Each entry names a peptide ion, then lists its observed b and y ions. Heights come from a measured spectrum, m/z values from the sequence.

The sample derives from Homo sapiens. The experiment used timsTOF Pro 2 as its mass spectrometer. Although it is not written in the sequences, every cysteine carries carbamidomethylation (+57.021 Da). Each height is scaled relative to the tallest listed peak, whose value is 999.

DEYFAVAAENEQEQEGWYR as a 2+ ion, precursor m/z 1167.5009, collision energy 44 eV
338.182	297	y(2)
524.262	607	y(3)
581.283	149	y(4)
626.246	999	b(5)
725.314	675	b(6)
796.351	716	b(7)
838.384	594	y(6)
867.388	540	b(8)
967.427	432	y(7)
996.431	716	b(9)
1095.485	135	y(8)
1239.516	567	b(11)
1338.571	661	y(10)
1467.614	310	y(11)
1538.651	135	y(12)
1609.688	149	y(13)

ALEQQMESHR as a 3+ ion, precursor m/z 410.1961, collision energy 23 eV
312.178	242	y(2)
394.179	256	y(6)²⁺
399.210	768	y(3)
442.230	159	b(4)
458.209	353	y(7)²⁺
522.730	999	y(8)²⁺
528.253	693	y(4)
570.288	79	b(5)
579.272	627	y(9)²⁺
659.293	436	y(5)
701.329	249	b(6)
787.352	274	y(6)
915.410	224	y(7)
1044.453	206	y(8)

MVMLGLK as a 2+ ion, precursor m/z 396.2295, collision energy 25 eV
317.218	210	y(3)
362.157	132	b(3)
430.302	122	y(4)
475.241	82	b(4)
561.343	999	y(5)
660.411	679	y(6)

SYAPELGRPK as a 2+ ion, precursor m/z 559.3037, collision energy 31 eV
244.166	819	y(2)
251.103	784	b(2)
322.140	485	b(3)
400.267	209	y(3)
457.288	824	y(4)
548.235	344	b(5)
570.372	999	y(5)
661.319	237	b(6)
699.415	322	y(6)
796.468	819	y(7)
867.505	660	y(8)
874.442	260	b(8)

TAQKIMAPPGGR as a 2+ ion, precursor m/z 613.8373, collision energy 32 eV
301.151	443	b(3)
386.215	166	y(4)
429.246	49	b(4)
483.267	654	y(5)
542.330	273	b(5)
554.305	412	y(6)
673.370	130	b(6)
685.345	600	y(7)
744.407	430	b(7)
798.429	999	y(8)
926.524	309	y(9)
1052.556	103	b(11)

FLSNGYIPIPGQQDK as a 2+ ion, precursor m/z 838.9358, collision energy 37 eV
261.160	125	b(2)
348.192	133	b(3)
518.257	93	y(4)
519.256	247	b(5)
575.278	156	y(5)
672.331	999	y(6)
682.320	263	b(6)
785.415	184	y(7)
795.404	441	b(7)
882.468	993	y(8)
892.456	71	b(8)
995.552	164	y(9)
1005.540	166	b(9)
1158.615	83	y(10)
1159.615	47	b(11)
1215.637	168	y(11)
1287.673	20	b(12)
1416.712	91	y(13)
1529.796	113	y(14)
1530.759	75	b(14)

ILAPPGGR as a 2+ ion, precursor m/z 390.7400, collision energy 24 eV
227.175	45	b(2)
289.162	132	y(3)
298.213	81	b(3)
386.215	455	y(4)
483.267	539	y(5)
554.305	999	y(6)
606.361	58	b(7)
667.389	289	y(7)

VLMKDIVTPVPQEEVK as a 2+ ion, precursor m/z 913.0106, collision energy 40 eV
504.266	408	y(4)
587.322	96	b(5)
700.406	999	b(6)
729.378	443	y(6)
799.475	304	b(7)
900.522	452	b(8)
925.499	495	y(8)
1026.547	469	y(9)
1096.643	478	b(10)
1125.615	87	y(10)
1238.699	261	y(11)

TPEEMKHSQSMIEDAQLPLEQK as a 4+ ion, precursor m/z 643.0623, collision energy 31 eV
275.171	214	y(2)
307.679	318	y(5)²⁺
328.150	118	b(3)
364.221	342	y(6)²⁺
404.214	63	y(3)
457.193	326	b(4)
517.298	364	y(4)
578.259	244	b(10)²⁺
588.233	27	b(5)
614.351	950	y(5)
643.779	257	b(11)²⁺
700.321	569	b(12)²⁺
716.328	170	b(6)
727.435	271	y(6)
764.842	446	b(13)²⁺
822.356	219	b(14)²⁺
855.493	200	y(7)
857.874	999	b(15)²⁺
921.904	580	b(16)²⁺
926.531	172	y(8)
927.457	249	y(16)²⁺
940.419	99	b(8)
978.445	326	b(17)²⁺
1068.478	99	b(9)
1121.546	104	y(19)²⁺
1155.510	115	b(10)
1170.600	66	y(10)
1399.634	110	b(12)

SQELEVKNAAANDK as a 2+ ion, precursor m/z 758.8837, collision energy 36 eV
587.267	722	b(5)
589.294	768	y(6)
703.337	753	y(7)
928.473	999	b(8)
930.500	676	y(9)
1059.543	615	y(10)
1370.655	353	b(13)

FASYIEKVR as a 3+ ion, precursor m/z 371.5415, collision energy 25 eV
219.113	72	b(2)
266.166	98	y(4)²⁺
274.187	23	y(2)
306.145	83	b(3)
322.708	80	y(5)²⁺
402.282	108	y(3)
404.240	87	y(6)²⁺
447.756	115	y(7)²⁺
483.274	95	y(8)²⁺
531.325	777	y(4)
644.409	999	y(5)
807.472	172	y(6)
894.504	46	y(7)

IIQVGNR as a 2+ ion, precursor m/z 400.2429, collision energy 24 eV
227.175	122	b(2)
289.162	101	y(2)
346.183	131	y(3)
355.234	204	b(3)
445.252	358	y(4)
454.302	56	b(4)
511.324	32	b(5)
573.310	999	y(5)
686.394	178	y(6)